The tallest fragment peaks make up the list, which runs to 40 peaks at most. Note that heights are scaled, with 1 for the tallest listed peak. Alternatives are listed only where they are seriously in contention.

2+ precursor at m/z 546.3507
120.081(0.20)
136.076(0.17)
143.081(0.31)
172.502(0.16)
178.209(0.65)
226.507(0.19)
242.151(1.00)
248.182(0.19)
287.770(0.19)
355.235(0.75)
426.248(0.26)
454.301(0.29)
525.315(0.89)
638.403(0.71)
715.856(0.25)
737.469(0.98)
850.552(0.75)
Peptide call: RGITPIPPIK, 60% / something else, 40%
Peak assignments: 454.301 y4 | 525.315 b5 | 638.403 b6

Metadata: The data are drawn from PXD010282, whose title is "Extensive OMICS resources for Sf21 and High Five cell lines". The study covers Spodoptera frugiperda and Trichoplusia ni. Sample conditions: strain: High Five; material: cells; extract: tryptic peptides, high pH reversed-phase prefractionated; method: MaxQuant Andromeda peak list, HCD FTMS. Digestion: trypsin. Where isotope peaks gave a fragment's charge, it was converted to its singly charged m/z.